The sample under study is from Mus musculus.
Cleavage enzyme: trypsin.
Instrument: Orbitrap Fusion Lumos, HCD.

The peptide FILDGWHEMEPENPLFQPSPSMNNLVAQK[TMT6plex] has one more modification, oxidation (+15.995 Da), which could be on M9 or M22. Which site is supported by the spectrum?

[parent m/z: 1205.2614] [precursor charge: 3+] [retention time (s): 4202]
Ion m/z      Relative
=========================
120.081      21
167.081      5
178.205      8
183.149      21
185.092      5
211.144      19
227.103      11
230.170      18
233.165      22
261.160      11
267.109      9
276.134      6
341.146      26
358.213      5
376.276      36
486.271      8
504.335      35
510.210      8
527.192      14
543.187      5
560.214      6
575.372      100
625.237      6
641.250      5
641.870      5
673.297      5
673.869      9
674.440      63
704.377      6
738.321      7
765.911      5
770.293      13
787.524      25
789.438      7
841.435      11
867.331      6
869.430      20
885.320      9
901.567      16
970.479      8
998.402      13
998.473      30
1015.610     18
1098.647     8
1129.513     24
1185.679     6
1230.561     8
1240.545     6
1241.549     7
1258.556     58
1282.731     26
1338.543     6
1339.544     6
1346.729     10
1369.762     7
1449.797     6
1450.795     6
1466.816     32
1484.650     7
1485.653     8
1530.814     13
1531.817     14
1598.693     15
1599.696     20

Compatible with b9 at 1129.513, b10 at 1258.556 and b13 at 1598.693: M22. Not compatible: M9. It sits on M22: FILDGWHEMEPENPLFQPSPSM[Oxidation]NNLVAQK[TMT6plex].

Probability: 95%
Assigned peaks:
ion	m/z
y3	575.372
y4	674.440
b10	1258.556
y1	376.276
y2	504.335
y12-CH4SO	1466.816
b8	998.473
y10-CH4SO	1282.731
int. PEN	341.146
y5	787.524
b9	1129.513
a2	233.165
Imm-F	120.081
int. PL-CO	183.149
b7	869.430
b13 iso1	1599.696
int. PL	211.144
y7	1015.610
intact tag	230.170
y6	901.567
b13	1598.693
int. HEME	527.192
y12 iso1	1531.817
y12	1530.814
a7	841.435
b2	261.160
int. EP	227.103
y10	1346.729
int. HE	267.109
y10^2+	673.869
b12 iso1	1485.653
a8	970.479
y8-CH4SO	1098.647
int. GWHE	510.210
int. PLFQ	486.271
a10	1230.561
y11-CH4SO	1369.762
b10-H2O iso1	1241.549
b12	1484.650
int. FQ	276.134
int. PSM[Oxidation]NN	560.214
b10-H2O	1240.545
y9-CH4SO	1185.679
y10-CH4SO^2+	641.870
int. PLF	358.213
int. PS-H2O	167.081
int. PS	185.092
y12^2+	765.911
int. PSM[Oxidation]NNL	673.297